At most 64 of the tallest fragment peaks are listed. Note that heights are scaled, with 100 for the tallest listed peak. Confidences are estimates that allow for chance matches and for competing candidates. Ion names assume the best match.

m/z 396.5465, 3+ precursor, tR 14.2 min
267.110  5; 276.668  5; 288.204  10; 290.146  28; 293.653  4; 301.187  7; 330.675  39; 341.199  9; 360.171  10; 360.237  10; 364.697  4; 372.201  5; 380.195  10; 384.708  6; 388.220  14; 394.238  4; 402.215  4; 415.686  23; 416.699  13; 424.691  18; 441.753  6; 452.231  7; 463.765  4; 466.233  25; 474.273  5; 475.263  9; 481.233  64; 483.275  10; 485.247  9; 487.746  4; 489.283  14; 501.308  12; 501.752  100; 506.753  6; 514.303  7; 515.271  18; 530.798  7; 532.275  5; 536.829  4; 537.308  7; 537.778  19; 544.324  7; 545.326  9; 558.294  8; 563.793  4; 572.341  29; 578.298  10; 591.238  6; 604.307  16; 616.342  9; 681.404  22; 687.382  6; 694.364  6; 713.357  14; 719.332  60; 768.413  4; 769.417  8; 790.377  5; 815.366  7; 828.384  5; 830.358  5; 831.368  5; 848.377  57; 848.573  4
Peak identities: y3 (360.237), y4 (489.283), y5 (604.307), y6 (719.332), y6^2 (360.171), y7 (848.377), y7^2 (424.691), y8^2 (481.233), y9^2 (537.778), y5-H2O^2 (293.653), y7-H2O (830.358), y7-H2O^2 (415.686)
Best match: LIIEDDEGRK 0.99
Mods: none
Chemical formula: C50H86N14O19
Error: -1.4 ppm
Matched intensity: 34%
Bonds covered: 7 of 9
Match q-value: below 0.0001
Source protein: FHA domain/tetratricopeptide repeat protein (MXAN_5591, Q1D0U3)
Position in protein: 4-13
Species: Myxococcus xanthus
Neutral mass: 1186.618 Da

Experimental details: The sample analysed here came from Myxococcus xanthus DK 1622. Cells grown exponentially in 1% CTT broth; whole-cell SLS lysis, trypsin digest and DIA, or biotin labelling, streptavidin pull-down and on-bead digest with DDA; nanoLC C18, Orbitrap Exploris 480, HCD. Experimental condition: strain: DK1622 background; material: cells. The digesting enzyme was trypsin. MS instrument: Orbitrap Exploris 480 | fragmentation: HCD.